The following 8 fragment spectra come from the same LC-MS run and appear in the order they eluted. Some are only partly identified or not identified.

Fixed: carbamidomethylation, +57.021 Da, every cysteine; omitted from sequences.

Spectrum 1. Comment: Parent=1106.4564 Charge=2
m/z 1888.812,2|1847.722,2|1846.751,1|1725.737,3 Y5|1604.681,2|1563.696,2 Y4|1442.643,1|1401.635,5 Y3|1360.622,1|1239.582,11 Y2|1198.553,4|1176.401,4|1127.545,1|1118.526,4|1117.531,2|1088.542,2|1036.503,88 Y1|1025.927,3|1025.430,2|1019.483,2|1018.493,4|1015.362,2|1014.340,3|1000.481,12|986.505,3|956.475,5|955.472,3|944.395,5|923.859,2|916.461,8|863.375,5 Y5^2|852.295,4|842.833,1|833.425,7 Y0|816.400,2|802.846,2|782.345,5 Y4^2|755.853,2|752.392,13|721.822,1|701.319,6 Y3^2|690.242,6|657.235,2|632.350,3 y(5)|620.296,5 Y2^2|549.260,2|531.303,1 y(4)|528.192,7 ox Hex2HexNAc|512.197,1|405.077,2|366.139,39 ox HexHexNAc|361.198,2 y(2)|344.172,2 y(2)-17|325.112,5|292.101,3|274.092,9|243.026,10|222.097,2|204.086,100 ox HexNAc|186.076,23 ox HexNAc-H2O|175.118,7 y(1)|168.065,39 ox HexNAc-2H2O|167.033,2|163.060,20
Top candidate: NSTAVWR, glycosylated (about 1378 Da of glycan, composition uncertain)
How sure: 0.90
Neutral mass: 2210.898 Da

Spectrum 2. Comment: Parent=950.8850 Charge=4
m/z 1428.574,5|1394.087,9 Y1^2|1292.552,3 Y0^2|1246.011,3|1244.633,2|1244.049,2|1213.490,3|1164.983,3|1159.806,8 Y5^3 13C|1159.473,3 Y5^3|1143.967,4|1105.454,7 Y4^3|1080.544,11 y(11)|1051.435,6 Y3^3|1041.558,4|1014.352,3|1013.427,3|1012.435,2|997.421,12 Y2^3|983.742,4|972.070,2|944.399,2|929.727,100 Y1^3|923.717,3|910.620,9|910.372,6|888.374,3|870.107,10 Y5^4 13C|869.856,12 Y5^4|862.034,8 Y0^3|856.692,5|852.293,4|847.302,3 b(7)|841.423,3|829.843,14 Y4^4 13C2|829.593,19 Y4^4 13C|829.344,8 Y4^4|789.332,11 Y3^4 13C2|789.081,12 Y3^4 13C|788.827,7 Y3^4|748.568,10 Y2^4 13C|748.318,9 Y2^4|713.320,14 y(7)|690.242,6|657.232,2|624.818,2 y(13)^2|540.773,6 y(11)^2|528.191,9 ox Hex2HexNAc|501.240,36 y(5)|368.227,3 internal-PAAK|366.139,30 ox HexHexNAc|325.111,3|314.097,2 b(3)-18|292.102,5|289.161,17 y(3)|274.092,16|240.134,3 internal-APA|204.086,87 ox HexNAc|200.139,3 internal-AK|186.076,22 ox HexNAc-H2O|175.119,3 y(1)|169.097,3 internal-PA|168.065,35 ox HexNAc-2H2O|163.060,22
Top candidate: DSEAFCHANCSGPAPAAKPDPDGGR plus an N-glycan near 1216 Da; its composition is open
How sure: 0.90
Neutral mass: 3799.511 Da

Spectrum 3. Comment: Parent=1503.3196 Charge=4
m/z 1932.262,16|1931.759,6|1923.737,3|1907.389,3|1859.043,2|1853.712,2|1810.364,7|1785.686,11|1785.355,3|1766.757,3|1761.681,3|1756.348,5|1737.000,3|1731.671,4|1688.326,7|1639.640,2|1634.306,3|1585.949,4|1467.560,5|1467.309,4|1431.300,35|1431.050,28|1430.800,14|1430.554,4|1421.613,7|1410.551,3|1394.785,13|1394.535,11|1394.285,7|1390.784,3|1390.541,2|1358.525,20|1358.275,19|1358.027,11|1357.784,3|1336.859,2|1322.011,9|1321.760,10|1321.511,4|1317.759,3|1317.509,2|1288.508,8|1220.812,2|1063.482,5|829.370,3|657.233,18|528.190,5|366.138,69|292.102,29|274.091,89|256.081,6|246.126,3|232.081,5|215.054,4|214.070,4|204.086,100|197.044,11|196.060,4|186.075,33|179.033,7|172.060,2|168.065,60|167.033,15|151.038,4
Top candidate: no reliable match
Neutral mass: 6009.249 Da

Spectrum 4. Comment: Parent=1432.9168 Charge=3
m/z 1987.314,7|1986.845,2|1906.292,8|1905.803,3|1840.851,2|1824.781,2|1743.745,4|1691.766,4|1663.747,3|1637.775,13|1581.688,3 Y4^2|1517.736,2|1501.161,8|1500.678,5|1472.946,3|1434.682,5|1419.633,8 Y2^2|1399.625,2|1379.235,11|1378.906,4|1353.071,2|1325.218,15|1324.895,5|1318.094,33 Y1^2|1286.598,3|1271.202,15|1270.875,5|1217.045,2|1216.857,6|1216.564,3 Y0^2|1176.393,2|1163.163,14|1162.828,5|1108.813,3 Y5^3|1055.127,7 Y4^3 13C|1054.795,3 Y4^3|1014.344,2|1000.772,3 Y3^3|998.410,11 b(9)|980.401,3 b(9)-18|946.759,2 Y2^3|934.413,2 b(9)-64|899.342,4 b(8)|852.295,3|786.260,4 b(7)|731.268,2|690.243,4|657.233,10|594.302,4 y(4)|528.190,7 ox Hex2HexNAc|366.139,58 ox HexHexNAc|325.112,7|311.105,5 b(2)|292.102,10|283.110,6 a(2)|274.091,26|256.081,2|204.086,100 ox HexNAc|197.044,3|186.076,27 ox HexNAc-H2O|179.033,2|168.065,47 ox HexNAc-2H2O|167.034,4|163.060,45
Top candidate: M[+15.9949]YSEGSDIVPQSNETALHYFK plus an N-glycan near 1865 Da; its composition is open
How sure: 0.90
Neutral mass: 4295.729 Da

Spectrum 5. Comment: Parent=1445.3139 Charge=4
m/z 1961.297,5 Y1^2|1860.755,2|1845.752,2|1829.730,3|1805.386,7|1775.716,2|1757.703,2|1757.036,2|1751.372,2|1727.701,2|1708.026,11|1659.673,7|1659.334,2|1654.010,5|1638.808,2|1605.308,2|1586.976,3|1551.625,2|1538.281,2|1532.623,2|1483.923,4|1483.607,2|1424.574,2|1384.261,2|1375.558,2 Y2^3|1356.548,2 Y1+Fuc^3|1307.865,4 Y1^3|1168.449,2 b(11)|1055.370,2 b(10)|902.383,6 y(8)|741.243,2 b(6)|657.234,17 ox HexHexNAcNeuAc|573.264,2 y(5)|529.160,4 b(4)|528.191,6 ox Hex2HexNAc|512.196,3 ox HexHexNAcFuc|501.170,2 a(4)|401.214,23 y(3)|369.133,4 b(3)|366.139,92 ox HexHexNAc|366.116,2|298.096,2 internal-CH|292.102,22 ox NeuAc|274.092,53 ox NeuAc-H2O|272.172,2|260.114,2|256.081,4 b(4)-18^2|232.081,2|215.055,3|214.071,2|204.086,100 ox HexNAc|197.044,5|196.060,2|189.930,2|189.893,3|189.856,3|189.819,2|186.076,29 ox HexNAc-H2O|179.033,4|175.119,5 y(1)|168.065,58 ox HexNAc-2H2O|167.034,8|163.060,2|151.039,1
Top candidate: ACHCPDAGGELICYQLPGCHGN[+2059.7349]FSDAEEGDPER
How sure: 0.90
Modified residues: an N-glycan of composition HexNAc4Hex5Fuc1NeuAc1 on N22
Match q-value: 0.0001
Neutral mass: 5777.226 Da
Residues whose order the peaks leave open: A1-H3, P5-D6, A7-E10, I12-D25, A26-E28, G29-D30, P31-E32

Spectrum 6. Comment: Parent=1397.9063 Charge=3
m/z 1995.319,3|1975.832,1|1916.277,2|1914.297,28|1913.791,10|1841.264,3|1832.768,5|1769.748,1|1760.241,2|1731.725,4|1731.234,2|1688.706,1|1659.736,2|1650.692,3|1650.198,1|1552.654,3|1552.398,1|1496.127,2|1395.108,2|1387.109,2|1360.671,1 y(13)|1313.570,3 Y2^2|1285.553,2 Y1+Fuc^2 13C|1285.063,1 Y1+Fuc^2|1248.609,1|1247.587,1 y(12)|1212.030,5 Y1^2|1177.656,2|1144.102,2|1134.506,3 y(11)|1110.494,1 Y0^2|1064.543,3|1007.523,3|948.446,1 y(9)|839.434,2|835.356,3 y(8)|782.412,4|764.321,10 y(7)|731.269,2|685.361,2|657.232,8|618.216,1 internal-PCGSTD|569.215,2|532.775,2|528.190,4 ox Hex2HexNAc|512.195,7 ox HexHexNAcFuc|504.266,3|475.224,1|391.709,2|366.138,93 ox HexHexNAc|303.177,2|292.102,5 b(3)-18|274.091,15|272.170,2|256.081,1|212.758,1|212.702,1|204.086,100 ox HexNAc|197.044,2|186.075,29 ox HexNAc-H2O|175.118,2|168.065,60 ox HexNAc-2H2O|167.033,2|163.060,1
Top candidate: GDHNDSYALLGELAPCGSTDK with an N-glycan of about 1972 Da, composition not settled
How sure: 0.90
Neutral mass: 4190.697 Da

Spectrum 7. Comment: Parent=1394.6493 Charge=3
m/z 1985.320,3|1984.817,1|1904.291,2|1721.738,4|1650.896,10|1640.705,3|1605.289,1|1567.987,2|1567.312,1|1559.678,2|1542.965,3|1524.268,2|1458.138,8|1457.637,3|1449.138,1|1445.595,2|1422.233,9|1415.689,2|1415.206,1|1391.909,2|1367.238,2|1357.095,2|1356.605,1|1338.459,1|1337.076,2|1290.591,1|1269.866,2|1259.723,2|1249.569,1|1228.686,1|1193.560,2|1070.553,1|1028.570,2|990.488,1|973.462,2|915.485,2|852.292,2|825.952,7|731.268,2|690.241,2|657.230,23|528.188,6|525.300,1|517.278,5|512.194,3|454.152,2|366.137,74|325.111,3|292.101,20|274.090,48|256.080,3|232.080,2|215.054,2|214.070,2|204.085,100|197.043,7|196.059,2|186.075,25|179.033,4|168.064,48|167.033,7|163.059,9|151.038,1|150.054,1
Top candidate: none found
Neutral mass: 4180.926 Da

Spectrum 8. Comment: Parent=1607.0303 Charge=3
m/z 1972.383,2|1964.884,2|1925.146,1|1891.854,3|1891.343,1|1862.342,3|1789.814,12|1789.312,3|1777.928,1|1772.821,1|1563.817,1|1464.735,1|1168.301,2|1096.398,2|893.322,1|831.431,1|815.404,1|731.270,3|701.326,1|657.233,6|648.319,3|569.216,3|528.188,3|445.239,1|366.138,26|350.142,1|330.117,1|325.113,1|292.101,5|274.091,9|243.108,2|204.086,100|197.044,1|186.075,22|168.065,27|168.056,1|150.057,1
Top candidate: no reliable match
Neutral mass: 4818.069 Da

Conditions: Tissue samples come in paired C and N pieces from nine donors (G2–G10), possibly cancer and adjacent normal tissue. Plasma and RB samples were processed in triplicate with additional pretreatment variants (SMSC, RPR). Protein digestion was performed with trypsin. Precursors were fragmented using HCD.